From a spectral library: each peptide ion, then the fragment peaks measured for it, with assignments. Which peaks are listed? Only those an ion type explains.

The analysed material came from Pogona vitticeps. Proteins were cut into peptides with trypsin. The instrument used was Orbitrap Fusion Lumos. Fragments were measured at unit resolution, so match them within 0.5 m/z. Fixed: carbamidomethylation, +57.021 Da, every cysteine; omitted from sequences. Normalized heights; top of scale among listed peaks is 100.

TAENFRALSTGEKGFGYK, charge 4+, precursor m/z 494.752
173.2=14 [b2],310.3=4 [y2],367.3=5 [y3],514.4=4 [y4],559.3=26 [y15(3+)],571.4=19 [y5],596.1=30 [y16-18(3+)],602.4=100 [y16(3+)],626.1=87 [y17(3+)],699.4=11 [y6]
719.5=4 [b6],781.0=7 [y14(2+)],828.5=8 [y7],838.2=17 [y15(2+)],868.5=6 [y8-17],885.5=13 [y8],902.6=4 [y16(2+)],986.5=6 [y9]
Confidence: 99%